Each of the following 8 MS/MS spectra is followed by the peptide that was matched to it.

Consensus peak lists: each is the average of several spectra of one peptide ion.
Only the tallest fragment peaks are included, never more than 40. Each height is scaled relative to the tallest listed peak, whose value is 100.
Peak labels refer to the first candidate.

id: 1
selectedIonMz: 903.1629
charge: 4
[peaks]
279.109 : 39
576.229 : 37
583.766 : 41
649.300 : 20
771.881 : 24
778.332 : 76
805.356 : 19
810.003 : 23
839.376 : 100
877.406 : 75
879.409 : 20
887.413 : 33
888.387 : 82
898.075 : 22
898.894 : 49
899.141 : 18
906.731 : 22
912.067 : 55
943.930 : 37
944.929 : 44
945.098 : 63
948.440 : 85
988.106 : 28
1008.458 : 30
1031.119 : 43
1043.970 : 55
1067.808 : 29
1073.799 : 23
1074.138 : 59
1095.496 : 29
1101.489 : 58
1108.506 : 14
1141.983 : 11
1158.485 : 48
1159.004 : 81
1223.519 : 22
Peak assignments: {"y14 2+": 771.881, "y17 2+ +NDD": 943.930, "y18 2+ +E": 1008.458, "y19 2+ +A": 1043.970, "y20 2+ +D": 1101.489, "y21 2+ +N": 1158.485, "y29 4+": 805.356, "b2 +MF": 279.109, "b5 +IQE": 649.300, "b6 +E": 778.332, "b7 +V": 877.406, "b8 +A": 948.440, "b9 +F": 1095.496, "precursor-NH3 4+": 898.894, "precursor-NH3 4+ M+1": 899.141, "y21 2+ M+1": 1159.004}
Best hit: MFIQEEVAFAQNDAENDDEAATDHQAPPRPPR
Probability correct: 90%
Alternatives: none
Cleavages seen: 13 of 31
Order taken from the database: M1-F2, Q4-E5, A10-Q11, N16-D18, E19-R32

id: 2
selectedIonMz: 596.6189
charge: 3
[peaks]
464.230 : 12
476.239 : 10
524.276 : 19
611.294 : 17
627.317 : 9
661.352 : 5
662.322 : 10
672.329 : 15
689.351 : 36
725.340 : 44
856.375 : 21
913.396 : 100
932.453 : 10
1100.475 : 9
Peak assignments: {"y4": 464.230, "y5 +F": 611.294, "y6 +N": 725.340, "y7 +M": 856.375, "y8 +G": 913.396, "b6": 689.351, "b8 +WG": 932.453, "b5-H2O": 524.276, "b6-NH3": 672.329, "a6": 661.352, "int LTNF": 476.239}
Best hit: NVLTNFWGMNFTTDK
Probability correct: 90%
Alternatives: none
Cleavages seen: 6 of 14
Order taken from the database: N1-F6, T12-K15

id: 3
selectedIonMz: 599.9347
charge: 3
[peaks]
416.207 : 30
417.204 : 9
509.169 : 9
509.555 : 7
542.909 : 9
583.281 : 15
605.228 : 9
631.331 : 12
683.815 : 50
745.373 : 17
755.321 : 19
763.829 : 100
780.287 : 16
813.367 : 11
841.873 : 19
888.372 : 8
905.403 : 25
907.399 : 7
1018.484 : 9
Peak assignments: {"y4": 416.207, "y6 +SK": 631.331, "y7 +N": 745.373, "y8 +C[Carbamidomethyl]": 905.403, "y9 +L": 1018.484, "y10 2+ +F": 583.281, "y12 2+ +SN": 683.815, "y13 2+ +C[Carbamidomethyl]": 763.829, "y13 3+": 509.555, "y14 2+ +V": 813.367, "y15 2+ +G": 841.873, "b7": 780.287, "y8-NH3": 888.372, "y13-NH3 2+": 755.321, "int C[Carbamidomethyl]SNF": 509.169, "y4 M+1": 417.204}
Best hit: N[Deamidated]GVC[Carbamidomethyl]SNFLC[Carbamidomethyl]NSKPGDK
Probability correct: 99%
Alternatives: none
Cleavages seen: 10 of 15
Order taken from the database: S5-N6, S11-K12, P13-K16

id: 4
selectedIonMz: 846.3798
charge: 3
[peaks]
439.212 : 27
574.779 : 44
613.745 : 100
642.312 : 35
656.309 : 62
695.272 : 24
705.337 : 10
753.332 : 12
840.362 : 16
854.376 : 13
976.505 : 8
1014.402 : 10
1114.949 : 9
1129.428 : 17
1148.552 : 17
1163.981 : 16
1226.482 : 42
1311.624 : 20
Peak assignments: {"y3 +YEK": 439.212, "y6 +DQA": 753.332, "y7 +T": 854.376, "y8 +C[Carbamidomethyl]": 1014.402, "y9 +D": 1129.428, "y10 +P": 1226.482, "y10 2+": 613.745, "y11 2+ +Y": 695.272, "y21 2+": 1163.981, "b10": 976.505, "b12 +GD": 1148.552, "b12 2+": 574.779, "b13 +Y": 1311.624, "b13 2+": 656.309, "precursor-H2O 3+": 840.362}
Best hit: PLVISHNGASGDYPDC[Carbamidomethyl]TDQAYEK
Probability correct: 90%
Alternatives: none
Cleavages seen: 9 of 22
Order taken from the database: P1-L2, V3-S10, G11-D12, D18-A20, Y21-K23

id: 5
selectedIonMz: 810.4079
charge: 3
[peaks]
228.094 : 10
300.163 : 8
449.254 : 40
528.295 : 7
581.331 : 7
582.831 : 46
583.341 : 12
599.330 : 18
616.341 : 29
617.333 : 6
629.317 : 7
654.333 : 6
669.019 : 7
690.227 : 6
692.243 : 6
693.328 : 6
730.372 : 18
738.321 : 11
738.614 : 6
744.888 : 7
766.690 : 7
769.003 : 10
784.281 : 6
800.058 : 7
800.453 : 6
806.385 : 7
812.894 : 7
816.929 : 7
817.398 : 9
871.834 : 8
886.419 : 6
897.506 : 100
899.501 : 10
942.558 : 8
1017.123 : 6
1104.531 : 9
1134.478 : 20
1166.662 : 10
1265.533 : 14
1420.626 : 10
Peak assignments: {"y5": 616.341, "y7 +AL": 800.453, "y8 +P": 897.506, "y8 2+": 449.254, "y11 2+ +PGI": 582.831, "b5": 528.295, "b6 +A": 599.330, "b7 +M": 730.372, "b8 +S": 817.398, "b11 +SDD": 1134.478, "b12 +M": 1265.533, "y5-NH3 2+": 300.163, "b9-H2O": 886.419, "y11 2+ M+1": 583.341}
Best hit: LTIAEAMSSDDMPGIPALPVSWK
Probability correct: 90%
Alternatives: none
Cleavages seen: 9 of 22
Order taken from the database: L1-E5, S9-D11, P13-I15, A17-L18, P19-K23

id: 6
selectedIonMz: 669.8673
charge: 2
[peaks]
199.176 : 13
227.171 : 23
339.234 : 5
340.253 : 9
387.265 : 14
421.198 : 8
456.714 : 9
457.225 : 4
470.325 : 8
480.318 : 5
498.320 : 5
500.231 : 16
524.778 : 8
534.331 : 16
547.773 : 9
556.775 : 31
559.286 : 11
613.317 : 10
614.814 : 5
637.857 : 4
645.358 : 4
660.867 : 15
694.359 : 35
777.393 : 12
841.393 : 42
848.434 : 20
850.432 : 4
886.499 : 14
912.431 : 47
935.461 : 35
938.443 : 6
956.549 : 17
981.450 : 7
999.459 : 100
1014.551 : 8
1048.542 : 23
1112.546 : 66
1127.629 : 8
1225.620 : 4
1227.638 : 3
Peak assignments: {"y3 +IVR": 387.265, "y4 +F": 534.331, "y5 +C[Carbamidomethyl]": 694.359, "y6 +M[Oxidation]": 841.393, "y6 2+": 421.198, "y7 +A": 912.431, "y7 2+": 456.714, "y8 +S": 999.459, "y8 2+": 500.231, "y9 +L": 1112.546, "y9 2+": 556.775, "y10 +L": 1225.620, "y10 2+": 613.317, "b2 +LL": 227.171, "b3 +L": 340.253, "b5 +SA": 498.320, "b6 +M[Oxidation]": 645.358, "y6-CH4SO": 777.393, "y7-CH4SO": 848.434, "y8-CH4SO": 935.461, "y8-H2O": 981.450, "y9-CH4SO": 1048.542, "y9-CH4SO 2+": 524.778, "y9-H2O 2+": 547.773, "b5-H2O": 480.318, "a2": 199.176, "a5": 470.325, "precursor-CH4SO 2+": 637.857}
Best hit: LLLSAM[Oxidation]C[Carbamidomethyl]FIVR
Probability correct: 99%
Alternatives: none
Cleavages seen: 8 of 10
Order taken from the database: I9-R11

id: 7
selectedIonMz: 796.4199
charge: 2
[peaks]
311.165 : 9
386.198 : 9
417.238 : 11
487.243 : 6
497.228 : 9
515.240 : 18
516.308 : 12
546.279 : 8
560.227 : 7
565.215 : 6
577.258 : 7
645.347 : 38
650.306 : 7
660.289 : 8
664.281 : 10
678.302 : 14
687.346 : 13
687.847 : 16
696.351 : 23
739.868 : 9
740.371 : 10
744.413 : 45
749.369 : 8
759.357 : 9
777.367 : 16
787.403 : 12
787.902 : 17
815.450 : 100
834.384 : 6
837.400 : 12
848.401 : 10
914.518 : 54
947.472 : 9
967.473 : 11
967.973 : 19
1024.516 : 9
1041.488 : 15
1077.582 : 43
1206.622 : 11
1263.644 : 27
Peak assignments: {"y3 +LER": 417.238, "y4 +V": 516.308, "y5 +E": 645.347, "y6 +V": 744.413, "y7 +A": 815.450, "y8 +V": 914.518, "y9 +Y": 1077.582, "y10 +E": 1206.622, "y11 +G": 1263.644, "y12 2+ +Q": 696.351, "y13 2+ +S": 739.868, "b4": 386.198, "b5 +E": 515.240, "b6 +Y": 678.302, "b7 +V": 777.367, "b8 +A": 848.401, "b9 +V": 947.472, "y12-H2O 2+": 687.346, "y12-NH3 2+": 687.847, "b3-H2O": 311.165, "b5-H2O": 497.228, "b6-H2O": 660.289, "b7-H2O": 759.357, "a5": 487.243, "a6": 650.306, "a7": 749.369, "precursor-H2O 2+": 787.403, "precursor-NH3 2+": 787.902, "y13 2+ M+1": 740.371}
Best hit: LSQGEYVAVEVLER
Probability correct: 99%
Alternatives: none
Cleavages seen: 11 of 13
Order taken from the database: L12-R14

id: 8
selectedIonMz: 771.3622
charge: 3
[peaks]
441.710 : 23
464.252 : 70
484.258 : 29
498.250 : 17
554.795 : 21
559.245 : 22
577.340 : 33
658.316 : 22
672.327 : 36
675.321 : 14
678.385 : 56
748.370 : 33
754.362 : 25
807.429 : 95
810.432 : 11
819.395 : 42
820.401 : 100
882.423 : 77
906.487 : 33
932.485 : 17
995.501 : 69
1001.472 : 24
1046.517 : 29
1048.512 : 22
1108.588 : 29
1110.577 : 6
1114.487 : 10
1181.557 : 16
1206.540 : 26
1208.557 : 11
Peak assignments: {"y4": 464.252, "y5 +I": 577.340, "y6 +T": 678.385, "y7 +E": 807.429, "y8 +V": 906.487, "y10 +DC[Carbamidomethyl]": 1181.557, "b6": 559.245, "b7 +V": 658.316, "y9-H2O": 1048.512, "b11-NH3": 1114.487}
Best hit: MLDGAAVDNLMDC[Carbamidomethyl]VETIAAFR
Probability correct: 90%
Alternatives: none
Cleavages seen: 8 of 20
Order taken from the database: M1-A6, D8-M11, D12-C13, A18-R21

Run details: Organism(s): Zea mays. MS/MS fragmentation: CID.